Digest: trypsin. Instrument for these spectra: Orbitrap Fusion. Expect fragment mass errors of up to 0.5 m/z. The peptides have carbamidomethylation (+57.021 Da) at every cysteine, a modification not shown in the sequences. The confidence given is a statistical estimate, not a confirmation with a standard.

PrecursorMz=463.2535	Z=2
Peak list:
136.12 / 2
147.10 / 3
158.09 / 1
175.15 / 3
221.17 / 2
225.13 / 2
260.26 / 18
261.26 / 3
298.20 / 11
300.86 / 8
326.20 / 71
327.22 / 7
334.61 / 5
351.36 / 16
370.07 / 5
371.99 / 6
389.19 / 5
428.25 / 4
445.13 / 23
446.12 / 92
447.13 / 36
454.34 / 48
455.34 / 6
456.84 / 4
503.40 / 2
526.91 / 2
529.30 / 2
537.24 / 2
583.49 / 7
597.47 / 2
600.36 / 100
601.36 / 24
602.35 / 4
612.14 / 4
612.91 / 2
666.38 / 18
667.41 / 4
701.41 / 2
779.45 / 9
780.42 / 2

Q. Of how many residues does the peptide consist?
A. 8 amino acid residues.

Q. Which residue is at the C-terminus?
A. Residue: lysine (K).

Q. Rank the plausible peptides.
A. (pyro)-QLTPNEIK (99%)

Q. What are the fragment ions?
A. 147.10 y1; 225.13 b2; 260.26 y2; 298.20 a3; 300.86 y5++; 326.20 b3; 351.36 y6++; 389.19 y3; 454.34 parent-H2O++; 503.40 y4; 537.24 b5; 600.36 y5; 601.36 y5 isotope; 666.38 b6; 667.41 b6 isotope; 701.41 y6; 779.45 b7; 780.42 b7 isotope

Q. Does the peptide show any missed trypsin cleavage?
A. No.

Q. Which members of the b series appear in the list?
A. b2, b3, b5, b6 and b7.